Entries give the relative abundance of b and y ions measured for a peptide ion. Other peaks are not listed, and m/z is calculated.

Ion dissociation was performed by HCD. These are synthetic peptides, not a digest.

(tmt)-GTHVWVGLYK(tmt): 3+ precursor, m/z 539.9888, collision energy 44
263.153  31 [b3 2+]
287.192  7 [b1]
312.687  7 [b4 2+]
376.276  28 [y1]
388.239  36 [b2]
405.727  4 [b5 2+]
455.261  3 [b6 2+]
483.772  2 [b7 2+]
525.298  100 [b3]
539.339  31 [y2]
624.367  27 [b4]
652.423  7 [y3]
709.445  31 [y4]
808.513  10 [y5]
810.446  1 [b5]
994.592  2 [y6]

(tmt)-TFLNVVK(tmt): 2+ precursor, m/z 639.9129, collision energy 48
331.218  100 [b1]
376.276  88 [y1]
475.344  54 [y2]
478.286  83 [b2]
574.413  19 [y3]
591.370  47 [b3]
688.456  16 [y4]
705.413  84 [b4]
801.540  7 [y5]
804.482  20 [b5]
903.550  5 [b6]
948.608  4 [y6]

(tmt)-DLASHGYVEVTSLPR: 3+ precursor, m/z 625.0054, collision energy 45
175.119  96 [y1]
272.172  29 [y2]
345.197  75 [b1]
377.208  59 [b5 2+]
405.719  100 [b6 2+]
458.281  33 [b2]
472.288  12 [y4]
487.251  12 [b7 2+]
529.318  62 [b3]
573.336  15 [y5]
616.350  93 [b4]
672.404  26 [y6]
801.446  23 [y7]
900.515  29 [y8]
1120.600  22 [y10]

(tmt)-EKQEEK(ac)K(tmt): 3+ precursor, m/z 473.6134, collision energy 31
273.694  9 [y2 2+]
308.187  2 [b3 2+]
338.216  1 [y3 2+]
359.213  2 [b1]
372.708  2 [b4 2+]
376.276  100 [y1]
487.308  26 [b2]
546.381  33 [y2]
615.366  9 [b3]
675.424  19 [y3]
744.409  4 [b4]
804.466  5 [y4]
873.452  4 [b5]

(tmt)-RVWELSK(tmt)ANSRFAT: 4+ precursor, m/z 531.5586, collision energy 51
120.066  60 [y1]
191.103  13 [y2]
193.639  100 [b1 2+]
243.174  12 [b2 2+]
336.213  17 [b3 2+]
386.271  42 [b1]
400.734  94 [b4 2+]
453.283  34 [b7 3+]
457.276  16 [b5 2+]
476.962  16 [b8 3+]
485.340  13 [b2]
494.272  6 [y4]
500.793  17 [b6 2+]
514.977  32 [b9 3+]
543.987  28 [b10 3+]
562.325  5 [y8 2+]
581.304  18 [y5]
605.841  15 [y9 2+]
671.419  18 [b3]
679.421  10 [b7 2+]
695.347  18 [y6]
714.940  7 [b8 2+]
766.384  31 [y7]
771.961  12 [b9 2+]
800.462  28 [b4]
815.477  13 [b10 2+]
913.546  8 [b5]
1000.578  14 [b6]

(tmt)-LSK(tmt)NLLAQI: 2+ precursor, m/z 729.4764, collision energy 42
132.102  2 [y1]
260.160  3 [y2]
331.198  1 [y3]
343.254  18 [b1]
430.286  8 [b2]
451.297  74 [b4 2+]
507.839  100 [b5 2+]
564.381  67 [b6 2+]
599.900  34 [b7 2+]
663.929  8 [b8 2+]
787.544  2 [b3]
901.587  12 [b4]
1014.671  7 [b5]
1115.699  2 [y8]
1127.755  5 [b6]
1198.792  2 [b7]

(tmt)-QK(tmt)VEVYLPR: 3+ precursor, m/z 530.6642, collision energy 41
175.119  33 [y1]
272.172  26 [y2]
385.256  6 [y3]
407.781  12 [b3 2+]
472.302  100 [b4 2+]
521.837  71 [b5 2+]
548.319  12 [y4]
603.368  58 [b6 2+]
616.882  15 [y8 2+]
647.388  24 [y5]
659.910  10 [b7 2+]
776.430  14 [y6]
875.499  12 [y7]
943.598  5 [b4]
1042.666  4 [b5]
1205.729  6 [b6]
1232.756  2 [y8]

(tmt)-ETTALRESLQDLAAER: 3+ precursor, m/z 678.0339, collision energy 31
175.119  67 [y1]
451.269  17 [b6 2+]
559.320  83 [y5]
632.345  17 [b4]
737.391  100 [b11 2+]
829.452  17 [b13 2+]
864.970  17 [b14 2+]
929.491  33 [b15 2+]

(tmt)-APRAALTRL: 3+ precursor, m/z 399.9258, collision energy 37
132.102  7 [y1]
277.684  35 [b3 2+]
288.203  5 [y2]
301.207  100 [b1]
313.203  5 [b4 2+]
348.721  23 [b5 2+]
389.251  50 [y3]
398.260  3 [b2]
405.263  27 [b6 2+]
449.285  16 [y8 2+]
455.787  19 [b7 2+]
502.335  25 [y4]
573.372  24 [y5]
625.398  1 [b4]
644.409  26 [y6]
696.435  1 [b5]

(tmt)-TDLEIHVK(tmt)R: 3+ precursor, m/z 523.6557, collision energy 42
175.119  100 [y1]
331.218  9 [b1]
384.756  10 [y4 2+]
441.298  37 [y5 2+]
446.245  45 [b2]
469.761  12 [b6 2+]
505.819  6 [y6 2+]
559.329  20 [b3]
562.361  34 [y7 2+]
619.875  7 [y8 2+]
631.445  5 [y3]
688.371  63 [b4]
768.504  6 [y4]
801.456  31 [b5]
938.514  8 [b6]

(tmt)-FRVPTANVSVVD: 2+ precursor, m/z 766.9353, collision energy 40
233.113  17 [y2]
451.276  8 [b6 2+]
508.298  100 [b7 2+]
533.340  9 [b2]
557.832  42 [b8 2+]
601.348  80 [b9 2+]
632.408  3 [b3]
650.882  5 [b10 2+]
700.417  2 [b11 2+]
830.509  2 [b5]
901.546  5 [b6]
1015.589  26 [b7]
1114.657  5 [b8]
1156.632  2 [y11]
1201.689  12 [b9]
1300.757  2 [b10]

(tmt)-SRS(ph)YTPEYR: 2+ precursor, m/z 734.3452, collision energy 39
175.119  42 [y1]
317.202  6 [b1]
338.182  100 [y2]
473.303  14 [b2]
564.278  20 [y4]
565.758  1 [b7 2+]
665.325  5 [y5]
828.389  9 [y6]

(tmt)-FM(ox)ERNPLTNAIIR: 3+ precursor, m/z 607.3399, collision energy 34
175.119  100 [y1]
288.203  7 [y2]
377.239  10 [b1]
401.287  9 [y3]
405.212  34 [b4 2+]
449.279  17 [y8 2+]
462.234  37 [b5 2+]
472.324  9 [y4]
506.301  3 [y9 2+]
524.274  7 [b2]
567.302  9 [b7 2+]
584.352  40 [y10 2+]
617.826  8 [b8 2+]
648.873  10 [y11 2+]
653.317  10 [b3]
674.848  25 [b9 2+]
687.415  52 [y6]
710.366  64 [b10 2+]
766.908  44 [b11 2+]
823.450  17 [b12 2+]
897.552  50 [y8]
1011.595  14 [y9]

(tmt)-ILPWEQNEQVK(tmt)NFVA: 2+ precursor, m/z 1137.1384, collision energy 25
343.254  32 [b1]
456.338  100 [b2]
553.391  5 [b3]
739.470  4 [b4]
807.493  14 [y5]
868.513  13 [b5]
909.473  17 [y13 2+]
912.525  30 [b11 2+]
966.015  21 [y14 2+]
969.546  21 [b12 2+]
1034.620  7 [y7]
1043.080  42 [b13 2+]
1092.615  86 [b14 2+]
1239.657  8 [b8]
1277.705  6 [y9]
1405.764  7 [y10]
1466.784  6 [b10]
1534.806  4 [y11]
1817.938  18 [y13]